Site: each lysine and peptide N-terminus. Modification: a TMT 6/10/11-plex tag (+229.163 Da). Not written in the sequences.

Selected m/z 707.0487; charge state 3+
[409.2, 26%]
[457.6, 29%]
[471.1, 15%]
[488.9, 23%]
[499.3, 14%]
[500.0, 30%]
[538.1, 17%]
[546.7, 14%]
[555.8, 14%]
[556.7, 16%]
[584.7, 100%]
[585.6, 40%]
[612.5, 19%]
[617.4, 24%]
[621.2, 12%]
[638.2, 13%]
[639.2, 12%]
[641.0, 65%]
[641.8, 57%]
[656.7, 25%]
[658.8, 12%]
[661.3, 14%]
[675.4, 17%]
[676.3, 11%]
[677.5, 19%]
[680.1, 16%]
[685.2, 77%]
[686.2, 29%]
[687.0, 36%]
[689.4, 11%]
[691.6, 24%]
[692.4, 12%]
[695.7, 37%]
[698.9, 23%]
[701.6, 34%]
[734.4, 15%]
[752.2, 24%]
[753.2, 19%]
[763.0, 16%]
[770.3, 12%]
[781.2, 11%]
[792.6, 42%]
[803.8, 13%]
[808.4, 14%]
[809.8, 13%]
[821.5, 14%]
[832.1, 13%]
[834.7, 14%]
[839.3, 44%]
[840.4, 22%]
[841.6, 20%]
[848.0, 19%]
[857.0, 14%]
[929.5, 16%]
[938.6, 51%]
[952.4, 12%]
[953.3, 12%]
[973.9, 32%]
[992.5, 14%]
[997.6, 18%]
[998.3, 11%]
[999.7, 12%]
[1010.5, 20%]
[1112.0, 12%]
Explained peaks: y3 at 409.2; b9^2+ at 555.8; b10^2+ at 584.7; y5 at 638.2; b11^2+ at 641.0; y13^2+ or b12-H2O^2+ at 675.4; y6 at 752.2; b5 at 770.3; y16^2+ at 832.1; y7 at 839.3; y7 13C at 840.4; y8 at 952.4
Candidate sequences:
#1 QVPSELGGLGLSNTQYAR (99%)
PTMs: only the fixed ones
Chemical formula: C89[13C]4H152N25[15N]O30
Precursor mass error: -1.4 ppm
Bond coverage: 8 of 17
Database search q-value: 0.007
Source protein: Very long-chain specific acyl-CoA dehydrogenase, mitochondrial (Acadvl, P50544)
Protein positions: 146-163
Taxon: Mus musculus
Order not fixed by the main ion series: Q1-V2, P3-E5, L6-L9, T14-Q15, Y16-R18

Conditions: Organism: Mus musculus. The digestion used trypsin. Mass spectrometer Orbitrap Fusion Lumos, fragmentation CID. Expect fragment mass errors of up to 0.5 m/z.